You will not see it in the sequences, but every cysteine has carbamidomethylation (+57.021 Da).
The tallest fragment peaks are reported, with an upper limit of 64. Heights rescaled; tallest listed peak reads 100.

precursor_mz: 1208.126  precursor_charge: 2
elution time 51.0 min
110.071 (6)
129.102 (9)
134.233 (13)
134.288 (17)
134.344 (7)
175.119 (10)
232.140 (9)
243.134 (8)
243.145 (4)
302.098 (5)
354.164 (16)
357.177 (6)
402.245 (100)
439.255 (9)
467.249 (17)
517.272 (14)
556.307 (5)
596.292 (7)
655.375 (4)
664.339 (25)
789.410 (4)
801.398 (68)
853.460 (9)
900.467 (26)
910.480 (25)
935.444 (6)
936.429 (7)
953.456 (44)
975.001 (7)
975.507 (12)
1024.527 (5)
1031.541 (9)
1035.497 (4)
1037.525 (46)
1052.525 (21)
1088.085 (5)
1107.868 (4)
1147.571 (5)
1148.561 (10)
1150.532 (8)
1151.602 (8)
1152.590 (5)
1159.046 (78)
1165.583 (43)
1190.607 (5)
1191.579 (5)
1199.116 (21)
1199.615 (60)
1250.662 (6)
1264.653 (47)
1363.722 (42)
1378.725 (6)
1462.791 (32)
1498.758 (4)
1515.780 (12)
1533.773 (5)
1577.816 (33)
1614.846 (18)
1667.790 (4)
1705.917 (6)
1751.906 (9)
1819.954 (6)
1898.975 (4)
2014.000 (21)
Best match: (pyro)-QEILENKDVVVQHVHFDGLGR
Match probability: 0.99
Competing matches: none in contention
Theoretical neutral mass: 2414.2343 Da
Explained intensity: 84%
Cleavages seen: 18 of 20
Species: Homo sapiens
Residues whose order the peaks leave open: Q1-E2, G18-L19
Matched peaks: Imm-H 110.071, y1 175.119, y2 232.140, int EI 243.134, int NK 243.145, b3 354.164, int LEN 357.177, y4 402.245, a4 439.255, b4 467.249, y5 517.272, b5 596.292, y6 664.339, y14²⁺ 789.410, y7 801.398, y15²⁺ 853.460, y8 900.467, y16²⁺ 910.480, b8-H2O 935.444, b8-NH3 936.429, b8 953.456, y17²⁺ 975.001, y17²⁺ 13C 975.507, a9 1024.527, y18²⁺ 1031.541, b9-NH3 1035.497, y9 1037.525, b9 1052.525, y19²⁺ 1088.085, y10-H2O 1147.571, y10-NH3 1148.561, b10 1151.602, y10 1165.583, p-H2O²⁺ 1199.116, p-NH3²⁺ 1199.615, b11 1250.662, y11 1264.653, y12 1363.722, b12 1378.725, y13 1462.791, b13-NH3 1498.758, b13 1515.780, y14 1577.816, b14 1614.846, y15 1705.917, b15 1751.906, y16 1819.954, b16 1898.975, b17 2014.000

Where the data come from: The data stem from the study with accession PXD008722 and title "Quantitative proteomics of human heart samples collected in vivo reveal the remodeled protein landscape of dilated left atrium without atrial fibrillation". The sample analysed here came from Homo sapiens. The sample: material: right atrium biopsy; clinical group: mitral valve regurgitation; fraction: 3. The protein sample was treated with trypsin for digestion. How were the spectra acquired? On Q Exactive, using HCD.